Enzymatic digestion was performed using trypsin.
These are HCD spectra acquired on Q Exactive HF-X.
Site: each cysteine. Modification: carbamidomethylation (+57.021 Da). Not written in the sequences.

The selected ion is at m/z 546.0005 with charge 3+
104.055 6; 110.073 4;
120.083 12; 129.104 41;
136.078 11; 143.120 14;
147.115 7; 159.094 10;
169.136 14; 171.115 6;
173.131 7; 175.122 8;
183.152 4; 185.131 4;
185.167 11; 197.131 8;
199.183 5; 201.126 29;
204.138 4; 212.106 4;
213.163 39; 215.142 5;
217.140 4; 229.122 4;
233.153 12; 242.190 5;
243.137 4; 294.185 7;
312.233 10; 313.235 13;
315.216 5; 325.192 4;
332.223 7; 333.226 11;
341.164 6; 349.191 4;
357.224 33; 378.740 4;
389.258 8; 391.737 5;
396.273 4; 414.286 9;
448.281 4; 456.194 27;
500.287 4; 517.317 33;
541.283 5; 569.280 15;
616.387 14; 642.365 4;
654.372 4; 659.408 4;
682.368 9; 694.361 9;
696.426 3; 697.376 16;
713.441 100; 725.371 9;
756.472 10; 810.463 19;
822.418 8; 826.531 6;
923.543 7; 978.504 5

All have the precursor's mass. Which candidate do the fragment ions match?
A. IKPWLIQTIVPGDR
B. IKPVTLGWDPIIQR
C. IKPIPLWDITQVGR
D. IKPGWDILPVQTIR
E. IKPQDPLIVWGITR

Answer: D

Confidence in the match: 0.99
Explained peaks:
mz,ion
159.094,W immonium
175.122,y1
242.190,b2
325.192,int PVQ
341.164,int PGW
349.191,b6++
357.224,y6++
389.258,y3
456.194,int PGWD
500.287,y4-NH3
517.317,y4
569.280,int PGWDI
616.387,y5
682.368,int PGWDIL
697.376,b6
713.441,y6
810.463,b7
826.531,y7
923.543,b8